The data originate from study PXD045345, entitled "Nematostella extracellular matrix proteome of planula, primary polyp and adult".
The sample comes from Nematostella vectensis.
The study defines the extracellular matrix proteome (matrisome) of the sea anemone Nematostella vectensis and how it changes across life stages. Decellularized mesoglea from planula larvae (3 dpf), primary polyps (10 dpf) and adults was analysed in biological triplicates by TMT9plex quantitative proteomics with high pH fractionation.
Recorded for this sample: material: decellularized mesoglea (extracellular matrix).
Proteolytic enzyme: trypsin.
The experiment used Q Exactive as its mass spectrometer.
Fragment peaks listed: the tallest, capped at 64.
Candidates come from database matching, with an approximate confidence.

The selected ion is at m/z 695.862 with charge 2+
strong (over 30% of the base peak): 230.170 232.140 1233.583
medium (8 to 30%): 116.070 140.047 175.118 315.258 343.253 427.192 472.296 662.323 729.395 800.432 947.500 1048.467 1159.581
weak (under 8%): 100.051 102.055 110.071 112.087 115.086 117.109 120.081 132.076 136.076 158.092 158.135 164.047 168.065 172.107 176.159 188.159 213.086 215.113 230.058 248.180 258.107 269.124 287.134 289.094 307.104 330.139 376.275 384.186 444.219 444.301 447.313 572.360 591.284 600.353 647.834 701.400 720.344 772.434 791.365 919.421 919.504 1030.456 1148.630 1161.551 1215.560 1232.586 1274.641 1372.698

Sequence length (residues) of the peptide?
Residues: 10.

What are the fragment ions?
175.118 [y1 +R] | 232.140 [y2 +G] | 444.219 [y4 +PD] | 591.284 [y5 +F] | 662.323 [y6 +A] | 791.365 [y7 +E] | 919.421 [y8 +Q] | 1048.467 [y9 +E] | 343.253 [b1 +(tmt)-I] | 472.296 [b2 +E] | 600.353 [b3 +Q] | 729.395 [b4 +E] | 800.432 [b5 +A] | 947.500 [b6 +F] | 1159.581 [b8 +PD] | 158.092 [y1-NH3] | 215.113 [y2-NH3] | 330.139 [y3-NH3] | 427.192 [y4-NH3] | 1030.456 [y9-H2O] | 315.258 [a1] | 444.301 [a2] | 572.360 [a3] | 701.400 [a4] | 772.434 [a5] | 919.504 [a6] | 213.086 [internal PD] | 258.107 [internal EQ] | 102.055 [imm. E] | 112.087 [imm. R-NH3] | 120.081 [imm. F] | 230.170 [intact tag]

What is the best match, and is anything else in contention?
(tmt)-IEQEAFPDGR, probability 0.99

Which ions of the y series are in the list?
y1, y2, y4, y5, y6, y7, y8 and y9.

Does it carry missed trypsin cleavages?
None.